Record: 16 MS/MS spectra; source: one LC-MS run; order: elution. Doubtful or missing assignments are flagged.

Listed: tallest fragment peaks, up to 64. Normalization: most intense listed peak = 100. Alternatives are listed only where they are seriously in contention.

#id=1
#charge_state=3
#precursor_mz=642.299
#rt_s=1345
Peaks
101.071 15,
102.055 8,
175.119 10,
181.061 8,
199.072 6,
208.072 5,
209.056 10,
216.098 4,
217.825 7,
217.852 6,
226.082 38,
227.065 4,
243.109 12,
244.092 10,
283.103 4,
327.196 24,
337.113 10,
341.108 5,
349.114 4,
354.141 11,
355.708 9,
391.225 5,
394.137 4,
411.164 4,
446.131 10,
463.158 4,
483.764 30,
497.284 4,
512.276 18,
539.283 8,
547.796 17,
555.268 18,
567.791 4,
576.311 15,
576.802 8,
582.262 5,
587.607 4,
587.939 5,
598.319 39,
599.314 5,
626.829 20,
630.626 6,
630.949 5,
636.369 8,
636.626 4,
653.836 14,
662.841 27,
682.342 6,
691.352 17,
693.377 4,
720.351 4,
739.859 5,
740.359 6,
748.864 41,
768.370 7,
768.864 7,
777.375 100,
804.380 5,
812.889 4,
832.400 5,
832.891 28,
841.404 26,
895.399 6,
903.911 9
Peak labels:
175.119	y1
327.196	y5++
391.225	y6++
483.764	y8++
547.796	y9++
598.319	y10++
691.352	y11++
748.864	y12++
777.375	y13++
841.404	y14++
244.092	b2
539.283	y9-NH3++
682.342	y11-H2O++
739.859	y12-H2O++
768.370	y13-H2O++
768.864	y13-NH3++
832.400	y14-H2O++
832.891	y14-NH3++
226.082	b2-H2O
227.065	b2-NH3
354.141	b3-H2O
411.164	b4-H2O
102.055	a1
216.098	a2
636.626	p-NH3+++
243.109	int NQ
101.071	Q immonium
740.359	y12-H2O++ M+1
Potential peptides:
- ENQGDE[Carbamidomethyl]TQGQQPPQRR, 0.35
- ENQGD[Carbamidomethyl]ETQGQQPPQRR, 0.35
- another sequence or form, 0.30
Observed mass: 1923.875 Da

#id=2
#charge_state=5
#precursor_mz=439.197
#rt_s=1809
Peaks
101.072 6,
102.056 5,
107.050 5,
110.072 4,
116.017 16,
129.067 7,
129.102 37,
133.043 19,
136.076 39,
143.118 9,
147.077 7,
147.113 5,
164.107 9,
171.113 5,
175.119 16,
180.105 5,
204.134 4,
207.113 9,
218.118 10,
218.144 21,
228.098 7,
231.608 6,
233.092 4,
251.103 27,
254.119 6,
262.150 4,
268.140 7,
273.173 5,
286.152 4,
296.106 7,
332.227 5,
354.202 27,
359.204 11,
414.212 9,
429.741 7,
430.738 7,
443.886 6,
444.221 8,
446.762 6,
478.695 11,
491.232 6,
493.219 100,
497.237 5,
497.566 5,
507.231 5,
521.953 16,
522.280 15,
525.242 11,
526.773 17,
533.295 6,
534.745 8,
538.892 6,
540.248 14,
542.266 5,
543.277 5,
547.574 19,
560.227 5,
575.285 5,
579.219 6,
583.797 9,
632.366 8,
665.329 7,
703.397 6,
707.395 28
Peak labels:
175.119	y1
707.395	y6
354.202	y6++
446.762	y8++
526.773	y9++
583.797	y10++
665.329	y11++
443.886	y11+++
497.237	y12+++
286.152	b2
575.285	y10-NH3++
268.140	b2-H2O
525.242	b4-H2O
102.056	a1
414.212	int REQ
101.072	Q immonium
110.072	H immonium
133.043	C(cam) immonium
136.076	Y immonium
444.221	y11+++ M+1
Potential peptides:
- EREQC[Carbamidomethyl]C[Carbamidomethyl]YNC[Carbamidomethyl]GKPGH[Carbamidomethyl]LAR, 0.70
- another sequence or form, 0.30
Observed mass: 2190.949 Da

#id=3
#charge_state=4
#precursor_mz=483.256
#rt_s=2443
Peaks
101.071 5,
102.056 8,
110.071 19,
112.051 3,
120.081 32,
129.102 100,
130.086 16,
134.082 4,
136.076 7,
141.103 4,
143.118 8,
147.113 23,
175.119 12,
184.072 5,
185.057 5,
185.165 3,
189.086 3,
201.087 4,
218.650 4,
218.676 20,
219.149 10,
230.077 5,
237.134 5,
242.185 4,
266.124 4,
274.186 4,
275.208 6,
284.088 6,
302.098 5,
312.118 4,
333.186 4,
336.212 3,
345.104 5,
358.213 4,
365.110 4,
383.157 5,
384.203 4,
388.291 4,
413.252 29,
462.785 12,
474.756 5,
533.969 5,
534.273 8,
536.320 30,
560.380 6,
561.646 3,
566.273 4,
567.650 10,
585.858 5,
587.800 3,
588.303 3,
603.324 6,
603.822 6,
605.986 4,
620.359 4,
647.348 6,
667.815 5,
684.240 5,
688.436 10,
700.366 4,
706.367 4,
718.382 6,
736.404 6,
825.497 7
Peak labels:
147.113	y1
275.208	y2
388.291	y3
560.380	y5
688.436	y6
825.497	y7
413.252	y7++
462.785	y8++
536.320	y9++
585.858	y10++
736.404	y12++
533.969	y13+++
567.650	y14+++
605.986	y15+++
230.077	b2
129.102	y1-H2O
130.086	y1-NH3
336.212	y6-NH3++
237.134	int VH
242.185	int IK
266.124	int HQ
284.088	int E[Carbamidomethyl]D-H2O
302.098	int E[Carbamidomethyl]D
384.203	int FVH
101.071	Q immonium
110.071	H immonium
120.081	F immonium
Potential peptides:
- NDTKE[Carbamidomethyl]DVFVHQTAIKK, 0.35
- NDTKED[Carbamidomethyl]VFVHQTAIKK, 0.30
- another sequence or form, 0.35
Observed mass: 1928.995 Da

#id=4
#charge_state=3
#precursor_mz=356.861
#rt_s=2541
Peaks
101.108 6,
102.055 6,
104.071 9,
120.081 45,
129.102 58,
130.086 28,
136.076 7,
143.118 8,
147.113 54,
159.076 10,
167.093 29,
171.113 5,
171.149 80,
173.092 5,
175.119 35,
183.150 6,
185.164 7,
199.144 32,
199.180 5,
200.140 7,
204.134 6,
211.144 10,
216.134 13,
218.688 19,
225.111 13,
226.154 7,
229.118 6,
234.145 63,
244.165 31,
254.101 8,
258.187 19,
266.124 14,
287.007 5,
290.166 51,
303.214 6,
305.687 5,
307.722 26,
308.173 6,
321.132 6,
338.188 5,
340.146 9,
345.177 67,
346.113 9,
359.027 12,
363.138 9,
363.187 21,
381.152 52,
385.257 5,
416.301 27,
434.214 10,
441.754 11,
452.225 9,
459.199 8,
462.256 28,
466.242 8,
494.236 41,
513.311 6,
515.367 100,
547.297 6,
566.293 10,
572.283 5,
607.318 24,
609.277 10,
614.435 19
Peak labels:
147.113	y1
234.145	y2
363.187	y3
462.256	y4
441.754	y7++
381.152	b3
494.236	b4
607.318	b5
129.102	y1-H2O
130.086	y1-NH3
216.134	y2-H2O
345.177	y3-H2O
173.092	y3-H2O++
363.138	b3-H2O
159.076	a2
466.242	a4
101.108	K immonium
102.055	E immonium
Potential peptides:
- DAH[Carbamidomethyl]LLVESK, 0.65
- [Carbamidomethyl]-DAHLLVESK, 0.05
- another sequence or form, 0.30
Observed mass: 1067.561 Da

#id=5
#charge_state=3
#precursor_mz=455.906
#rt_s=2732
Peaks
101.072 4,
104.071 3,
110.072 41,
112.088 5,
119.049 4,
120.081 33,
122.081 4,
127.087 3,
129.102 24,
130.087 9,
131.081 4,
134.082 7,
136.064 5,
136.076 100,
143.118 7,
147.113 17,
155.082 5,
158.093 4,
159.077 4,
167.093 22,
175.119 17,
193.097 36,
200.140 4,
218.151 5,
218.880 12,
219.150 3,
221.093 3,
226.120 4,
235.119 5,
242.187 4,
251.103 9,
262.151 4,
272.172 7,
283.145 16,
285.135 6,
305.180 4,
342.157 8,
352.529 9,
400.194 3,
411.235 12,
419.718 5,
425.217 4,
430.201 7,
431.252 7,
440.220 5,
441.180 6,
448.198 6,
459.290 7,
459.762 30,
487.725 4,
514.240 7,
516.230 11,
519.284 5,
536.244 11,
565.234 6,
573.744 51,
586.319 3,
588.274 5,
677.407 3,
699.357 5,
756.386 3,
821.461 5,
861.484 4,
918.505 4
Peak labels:
147.113	y1
218.151	y2
459.290	y4
821.461	y7
411.235	y7++
459.762	y8++
352.529	y9+++
448.198	b3
129.102	y1-H2O
130.087	y1-NH3
200.140	y2-H2O
283.145	a2
235.119	int HP
285.135	int FH
101.072	Q immonium
110.072	H immonium
120.081	F immonium
136.076	Y immonium
Potential peptides:
- YFHPPAH[Carbamidomethyl]LQAK, 0.70
- another sequence or form, 0.30
Observed mass: 1364.696 Da

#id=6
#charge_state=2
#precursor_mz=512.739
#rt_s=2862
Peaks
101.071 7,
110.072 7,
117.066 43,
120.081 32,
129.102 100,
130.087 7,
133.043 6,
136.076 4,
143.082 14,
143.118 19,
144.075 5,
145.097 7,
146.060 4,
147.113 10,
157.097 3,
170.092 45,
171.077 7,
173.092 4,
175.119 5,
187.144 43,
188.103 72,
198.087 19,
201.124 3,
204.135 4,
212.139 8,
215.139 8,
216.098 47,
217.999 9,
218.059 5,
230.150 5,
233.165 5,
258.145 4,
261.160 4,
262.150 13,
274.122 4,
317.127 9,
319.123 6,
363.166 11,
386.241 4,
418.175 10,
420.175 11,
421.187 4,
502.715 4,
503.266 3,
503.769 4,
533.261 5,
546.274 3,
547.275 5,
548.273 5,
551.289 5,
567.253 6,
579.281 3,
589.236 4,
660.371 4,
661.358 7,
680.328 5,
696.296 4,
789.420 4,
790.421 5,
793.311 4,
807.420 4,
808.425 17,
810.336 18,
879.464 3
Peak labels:
175.119	y1
262.150	y2
567.253	y4
696.296	y5
810.336	y6
215.139	b2
793.311	y6-NH3
187.144	a2
Potential peptides:
- TLNEW[Trp->Kynurenin]DSR, 0.40
- another sequence or form, 0.60
Observed mass: 1023.463 Da

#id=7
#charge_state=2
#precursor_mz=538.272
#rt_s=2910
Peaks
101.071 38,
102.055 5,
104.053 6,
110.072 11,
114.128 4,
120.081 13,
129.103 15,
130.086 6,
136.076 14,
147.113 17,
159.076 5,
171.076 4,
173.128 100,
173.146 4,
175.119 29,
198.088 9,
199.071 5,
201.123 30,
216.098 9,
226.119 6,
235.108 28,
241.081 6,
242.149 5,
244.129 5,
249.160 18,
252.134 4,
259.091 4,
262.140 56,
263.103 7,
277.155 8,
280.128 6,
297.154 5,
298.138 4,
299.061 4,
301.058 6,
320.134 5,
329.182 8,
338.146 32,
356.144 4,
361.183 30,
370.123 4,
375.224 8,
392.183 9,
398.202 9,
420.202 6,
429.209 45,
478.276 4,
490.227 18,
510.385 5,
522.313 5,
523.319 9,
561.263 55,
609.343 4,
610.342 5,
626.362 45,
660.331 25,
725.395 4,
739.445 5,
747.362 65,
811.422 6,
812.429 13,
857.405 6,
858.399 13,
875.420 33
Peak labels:
175.119	y1
361.183	y2
490.227	y3
561.263	y4
660.331	y5
747.362	y6
875.420	y7
201.123	b2
329.182	b3
857.405	y7-H2O
858.399	y7-NH3
429.209	y7-H2O++
398.202	b4-H2O
173.128	a2
198.088	int QS-H2O
216.098	int QS
242.149	int LQ
101.071	Q immonium
102.055	E immonium
Potential peptides:
- SLQSVAEE[Carbamidomethyl]R, 0.70
- another sequence or form, 0.30
Observed mass: 1074.529 Da

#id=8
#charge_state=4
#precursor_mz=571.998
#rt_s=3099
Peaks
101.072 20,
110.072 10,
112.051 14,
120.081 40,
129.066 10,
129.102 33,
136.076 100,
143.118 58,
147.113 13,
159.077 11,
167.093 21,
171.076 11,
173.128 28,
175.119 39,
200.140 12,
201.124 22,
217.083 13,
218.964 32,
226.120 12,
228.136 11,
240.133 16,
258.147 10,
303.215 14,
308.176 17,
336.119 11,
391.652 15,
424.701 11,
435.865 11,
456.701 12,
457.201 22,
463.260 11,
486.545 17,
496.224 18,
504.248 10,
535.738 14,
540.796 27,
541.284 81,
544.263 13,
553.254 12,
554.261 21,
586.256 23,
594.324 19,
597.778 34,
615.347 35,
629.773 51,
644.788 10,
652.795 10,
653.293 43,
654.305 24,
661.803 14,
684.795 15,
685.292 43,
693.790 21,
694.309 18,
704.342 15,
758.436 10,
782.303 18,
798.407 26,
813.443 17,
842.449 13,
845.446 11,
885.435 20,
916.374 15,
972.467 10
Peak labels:
175.119	y1
456.701	y6++
535.738	y8++
586.256	y9++
629.773	y10++
336.119	b3
424.701	y6-CH4SO++
554.261	y9-CH4SO++
597.778	y10-CH4SO++
684.795	y11-H2O++
685.292	y11-NH3++
782.303	b7-H2O
101.072	Q immonium
110.072	H immonium
120.081	F immonium
136.076	Y immonium
Potential peptides:
- YGDSEFTVQSTTGHC[Carbamidomethyl]VH[Carbamidomethyl]M[Oxidation]R, 0.20
- YGDSEFTVQSTTGH[Carbamidomethyl]C[Carbamidomethyl]VHM[Oxidation]R, 0.20
- another sequence or form, 0.60
Observed mass: 2283.963 Da

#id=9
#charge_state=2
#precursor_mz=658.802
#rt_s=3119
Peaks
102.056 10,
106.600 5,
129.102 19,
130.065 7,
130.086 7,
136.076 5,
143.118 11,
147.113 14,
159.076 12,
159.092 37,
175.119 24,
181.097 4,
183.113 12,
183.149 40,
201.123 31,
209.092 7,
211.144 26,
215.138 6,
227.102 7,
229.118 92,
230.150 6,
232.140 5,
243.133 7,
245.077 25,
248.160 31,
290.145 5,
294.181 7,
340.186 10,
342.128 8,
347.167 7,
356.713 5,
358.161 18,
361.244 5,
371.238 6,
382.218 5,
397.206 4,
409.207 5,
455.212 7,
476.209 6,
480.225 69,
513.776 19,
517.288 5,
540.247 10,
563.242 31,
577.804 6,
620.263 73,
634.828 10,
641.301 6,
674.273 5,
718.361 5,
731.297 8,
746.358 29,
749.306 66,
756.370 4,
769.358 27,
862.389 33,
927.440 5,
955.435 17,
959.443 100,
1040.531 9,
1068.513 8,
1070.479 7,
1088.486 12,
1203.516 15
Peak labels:
175.119	y1
347.167	y2
476.209	y3
563.242	y4
620.263	y5
749.306	y6
862.389	y7
959.443	y8
480.225	y8++
1088.486	y9
1203.516	y10
229.118	b2
358.161	b3
455.212	b4
731.297	y6-H2O
1070.479	y9-H2O
201.123	a2
183.149	int PL-CO
209.092	int EP-H2O
211.144	int PL
215.138	int LE-CO
227.102	int EP
243.133	int LE
245.077	int DE
340.186	int EPL
342.128	int DEP
397.206	int PLEG
102.056	E immonium
Potential peptides:
- IDEPLEGSED[Carbamidomethyl]R, 0.35
- IDEPLEGSE[Carbamidomethyl]DR, 0.35
- another sequence or form, 0.30
Observed mass: 1315.589 Da

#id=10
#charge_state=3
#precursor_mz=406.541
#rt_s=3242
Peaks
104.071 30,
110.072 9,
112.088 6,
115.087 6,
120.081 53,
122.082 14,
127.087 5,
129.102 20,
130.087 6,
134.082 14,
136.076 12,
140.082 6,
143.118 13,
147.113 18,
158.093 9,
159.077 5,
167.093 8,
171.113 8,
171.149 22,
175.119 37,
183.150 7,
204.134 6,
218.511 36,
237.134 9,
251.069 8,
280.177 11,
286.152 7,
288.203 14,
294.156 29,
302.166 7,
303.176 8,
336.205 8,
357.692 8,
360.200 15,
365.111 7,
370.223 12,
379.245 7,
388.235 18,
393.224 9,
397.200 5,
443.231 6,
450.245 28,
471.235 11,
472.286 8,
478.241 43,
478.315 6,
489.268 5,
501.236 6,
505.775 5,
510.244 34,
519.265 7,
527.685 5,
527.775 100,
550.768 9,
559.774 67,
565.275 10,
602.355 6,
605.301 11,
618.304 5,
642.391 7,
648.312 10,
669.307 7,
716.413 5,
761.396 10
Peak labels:
175.119	y1
303.176	y2
450.245	y3
565.275	y4
510.244	y7++
559.774	y8++
393.224	b3
158.093	y1-NH3
286.152	y2-NH3
648.312	y5-CH4SO
761.396	y6-CH4SO
478.241	y7-CH4SO++
501.236	y7-H2O++
527.775	y8-CH4SO++
550.768	y8-H2O++
171.149	a2
110.072	H immonium
112.088	R-NH3 immonium
120.081	F immonium
Potential peptides:
- VVH[Carbamidomethyl]IM[Oxidation]DFQR, 0.70
- another sequence or form, 0.30
Observed mass: 1216.601 Da

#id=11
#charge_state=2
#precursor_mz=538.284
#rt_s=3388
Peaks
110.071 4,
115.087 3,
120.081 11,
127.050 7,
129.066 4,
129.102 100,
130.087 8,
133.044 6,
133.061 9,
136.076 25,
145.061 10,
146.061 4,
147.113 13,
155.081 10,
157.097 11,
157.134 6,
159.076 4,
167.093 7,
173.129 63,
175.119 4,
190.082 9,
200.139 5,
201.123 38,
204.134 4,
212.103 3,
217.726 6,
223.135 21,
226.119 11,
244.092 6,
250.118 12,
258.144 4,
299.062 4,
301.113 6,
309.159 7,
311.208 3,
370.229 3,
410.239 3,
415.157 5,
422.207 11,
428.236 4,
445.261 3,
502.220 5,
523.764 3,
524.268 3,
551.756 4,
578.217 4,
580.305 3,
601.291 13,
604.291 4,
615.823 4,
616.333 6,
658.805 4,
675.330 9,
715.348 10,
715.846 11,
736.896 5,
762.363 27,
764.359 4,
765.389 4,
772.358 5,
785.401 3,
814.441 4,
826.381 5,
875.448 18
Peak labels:
147.113	y1
604.291	y5
675.330	y6
762.363	y7
875.448	y8
201.123	b2
129.102	y1-H2O
130.087	y1-NH3
200.139	y2-H2O
173.129	a2
Potential peptides:
- SLLSAEE[Carbamidomethyl]AAK, 0.40
- SLLSAE[Carbamidomethyl]EAAK, 0.35
- another sequence or form, 0.25
Observed mass: 1074.553 Da

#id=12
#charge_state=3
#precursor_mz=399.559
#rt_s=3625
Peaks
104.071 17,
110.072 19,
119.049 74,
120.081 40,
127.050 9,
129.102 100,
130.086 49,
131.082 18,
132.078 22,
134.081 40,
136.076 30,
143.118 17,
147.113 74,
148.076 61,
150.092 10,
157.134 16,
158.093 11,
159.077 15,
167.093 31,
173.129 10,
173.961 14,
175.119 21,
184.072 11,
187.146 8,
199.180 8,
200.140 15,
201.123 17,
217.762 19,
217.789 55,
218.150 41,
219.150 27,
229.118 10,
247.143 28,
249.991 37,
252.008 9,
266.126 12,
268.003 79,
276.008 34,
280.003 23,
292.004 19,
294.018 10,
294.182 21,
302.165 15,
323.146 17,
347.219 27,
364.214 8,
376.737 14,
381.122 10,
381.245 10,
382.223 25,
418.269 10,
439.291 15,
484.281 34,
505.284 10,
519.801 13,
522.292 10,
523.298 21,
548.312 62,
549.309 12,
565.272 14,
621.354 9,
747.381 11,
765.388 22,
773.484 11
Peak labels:
147.113	y1
218.150	y2
418.269	y4
773.484	y7
484.281	y8++
519.801	y9++
548.312	y10++
159.077	b2
129.102	y1-H2O
130.086	y1-NH3
200.140	y2-H2O
201.123	y2-NH3
131.082	a2
323.146	int GAH[Carbamidomethyl]
110.072	H immonium
Potential peptides:
- TGAH[Carbamidomethyl]LELSLAK, 0.80
- TGAHLE[Carbamidomethyl]LSLAK, 0.05
Observed mass: 1195.655 Da

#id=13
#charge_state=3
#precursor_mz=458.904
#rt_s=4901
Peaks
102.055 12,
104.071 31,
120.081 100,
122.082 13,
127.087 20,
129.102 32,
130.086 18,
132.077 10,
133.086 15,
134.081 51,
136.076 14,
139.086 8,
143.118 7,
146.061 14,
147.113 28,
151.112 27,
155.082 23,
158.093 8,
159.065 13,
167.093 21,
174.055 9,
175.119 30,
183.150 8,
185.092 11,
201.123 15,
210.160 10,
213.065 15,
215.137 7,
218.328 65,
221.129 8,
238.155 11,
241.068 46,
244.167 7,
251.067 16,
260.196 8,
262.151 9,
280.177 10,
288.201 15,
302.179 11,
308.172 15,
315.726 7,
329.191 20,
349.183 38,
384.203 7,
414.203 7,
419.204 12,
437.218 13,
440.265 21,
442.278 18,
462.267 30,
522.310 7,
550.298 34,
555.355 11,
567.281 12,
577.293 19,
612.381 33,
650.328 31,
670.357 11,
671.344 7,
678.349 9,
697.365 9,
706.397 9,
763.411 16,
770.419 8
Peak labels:
175.119	y1
262.151	y2
349.183	y3
462.267	y4
577.293	y5
678.349	y6
308.172	b2
437.218	b3
550.298	b4
697.365	b5
158.093	y1-NH3
419.204	b3-H2O
167.093	a1
280.177	a2
102.055	E immonium
120.081	F immonium
Potential peptides:
- H[Carbamidomethyl]IEIFTDLSSR, 0.60
- [Carbamidomethyl]-HIEIFTDLSSR, 0.15
- another sequence or form, 0.25
Observed mass: 1373.690 Da

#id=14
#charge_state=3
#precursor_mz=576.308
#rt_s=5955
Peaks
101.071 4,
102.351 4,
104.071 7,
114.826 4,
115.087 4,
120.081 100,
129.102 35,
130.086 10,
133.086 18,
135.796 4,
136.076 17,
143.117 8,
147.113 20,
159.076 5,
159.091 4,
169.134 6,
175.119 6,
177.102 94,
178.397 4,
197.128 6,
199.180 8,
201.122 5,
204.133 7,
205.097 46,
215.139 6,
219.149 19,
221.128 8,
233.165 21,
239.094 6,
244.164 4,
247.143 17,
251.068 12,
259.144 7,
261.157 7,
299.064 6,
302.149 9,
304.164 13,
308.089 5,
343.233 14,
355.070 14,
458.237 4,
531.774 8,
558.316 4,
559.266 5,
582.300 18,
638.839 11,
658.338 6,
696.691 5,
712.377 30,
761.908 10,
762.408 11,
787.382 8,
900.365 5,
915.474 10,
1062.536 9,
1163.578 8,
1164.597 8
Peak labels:
147.113	y1
343.233	y3
658.338	y5
787.382	y6
915.474	y7
458.237	y7++
1062.536	y8
531.774	y8++
1163.578	y9
582.300	y9++
638.839	y10++
712.377	y11++
761.908	y12++
205.097	b2
304.164	b3
129.102	y1-H2O
130.086	y1-NH3
177.102	a2
169.134	int PV-CO
197.128	int PV
215.139	int IT
219.149	int FV-CO
233.165	int FI-CO
247.143	int FV
261.157	int FI
120.081	F immonium
762.408	y12++ M+1
Potential peptides:
- GFVFITFKEE[Carbamidomethyl]EPVK, 0.35
- GFVFITFKEEE[Carbamidomethyl]PVK, 0.35
- another sequence or form, 0.30
Observed mass: 1725.902 Da

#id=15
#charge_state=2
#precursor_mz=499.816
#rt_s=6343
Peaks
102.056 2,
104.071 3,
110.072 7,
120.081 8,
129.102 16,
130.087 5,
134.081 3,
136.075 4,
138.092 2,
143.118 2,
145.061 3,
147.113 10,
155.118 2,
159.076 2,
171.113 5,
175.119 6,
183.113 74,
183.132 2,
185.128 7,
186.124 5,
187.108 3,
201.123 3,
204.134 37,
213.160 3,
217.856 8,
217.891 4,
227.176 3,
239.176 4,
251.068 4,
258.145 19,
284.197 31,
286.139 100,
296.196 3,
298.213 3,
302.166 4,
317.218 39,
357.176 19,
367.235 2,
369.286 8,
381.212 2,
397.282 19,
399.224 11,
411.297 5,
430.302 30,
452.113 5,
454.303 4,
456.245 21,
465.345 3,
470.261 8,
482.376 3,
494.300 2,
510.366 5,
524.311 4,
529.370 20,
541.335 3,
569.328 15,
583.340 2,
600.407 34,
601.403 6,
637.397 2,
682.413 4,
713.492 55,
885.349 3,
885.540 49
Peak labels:
147.113	y1
204.134	y2
317.218	y3
430.302	y4
529.370	y5
600.407	y6
713.492	y7
885.540	y8
286.139	b2
399.224	b3
470.261	b4
569.328	b5
682.413	b6
129.102	y1-H2O
130.087	y1-NH3
186.124	y2-H2O
187.108	y2-NH3
381.212	b3-H2O
258.145	a2
541.335	a5
143.118	int AV-CO
171.113	int AV
185.128	int LA
213.160	int VL
227.176	int LL
284.197	int LAV
357.176	int D[Carbamidomethyl]LA
397.282	int LAVL
456.245	int D[Carbamidomethyl]LAV
Potential peptides:
- ID[Carbamidomethyl]LAVLLGK, 0.75
- [Carbamidomethyl]-IDLAVLLGK, 0.15
Observed mass: 997.617 Da

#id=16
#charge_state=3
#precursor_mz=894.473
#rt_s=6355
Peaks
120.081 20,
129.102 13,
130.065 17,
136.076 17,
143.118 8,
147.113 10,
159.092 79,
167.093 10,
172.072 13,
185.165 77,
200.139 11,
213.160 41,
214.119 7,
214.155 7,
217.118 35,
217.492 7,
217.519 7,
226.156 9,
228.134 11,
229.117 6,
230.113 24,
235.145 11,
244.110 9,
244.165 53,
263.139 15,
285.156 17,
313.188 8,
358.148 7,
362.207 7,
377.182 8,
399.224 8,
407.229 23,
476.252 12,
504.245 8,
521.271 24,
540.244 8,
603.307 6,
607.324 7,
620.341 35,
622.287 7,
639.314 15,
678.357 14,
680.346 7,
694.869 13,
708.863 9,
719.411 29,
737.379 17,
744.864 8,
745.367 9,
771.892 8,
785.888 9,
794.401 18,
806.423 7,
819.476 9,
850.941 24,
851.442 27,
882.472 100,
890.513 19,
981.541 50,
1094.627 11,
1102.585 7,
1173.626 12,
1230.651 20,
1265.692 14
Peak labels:
147.113	y1
244.165	y2
407.229	y3
521.271	y4
620.341	y5
719.411	y6
882.472	y7
981.541	y8
1094.627	y9
1265.692	y11
213.160	b2
399.224	b4
819.476	b7
890.513	b8
1102.585	b10
1173.626	b11
1230.651	b12
708.863	b13++
737.379	b14++
794.401	b15++
850.941	b16++
129.102	y1-H2O
226.156	y2-H2O
504.245	y4-NH3
785.888	b15-NH3++
185.165	a2
172.072	int GN
200.139	int NL-CO
214.119	int VN
228.134	int NL
229.117	int VE
235.145	int VY-CO
244.110	int GW
263.139	int VY
285.156	int GNL
313.188	int VVN
362.207	int VYV
377.182	int VNY
476.252	int YVVN
136.076	Y immonium
159.092	W immonium
851.442	b16++ M+1
Potential peptides:
- LVEGILH[Carbamidomethyl]APDAGWGNLVYVVNYPK, 0.55
- LVE[Carbamidomethyl]GILHAPDAGWGNLVYVVNYPK, 0.15
- another sequence or form, 0.30
Observed mass: 2680.397 Da

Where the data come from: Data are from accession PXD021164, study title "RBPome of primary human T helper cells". The sample analysed here came from Homo sapiens. The study maps RNA-binding proteins (the RBPome) of primary T helper cells by UV crosslinking followed by oligo-dT RNA interactome capture and orthogonal organic phase separation. This human RNA interactome capture subset compares UV-crosslinked with non-crosslinked CD4+ T cell blasts cultured under TH0 conditions from separate donors, plus one induced regulatory T cell sample. Recorded for this sample: material: CD4+ T helper cells (TH0 culture); treatment: UV crosslinking; extract: oligo-dT RNA interactome capture eluate, RNase treated. The protein sample was treated with trypsin for digestion. Instrument: Q Exactive HF (fragmentation by HCD).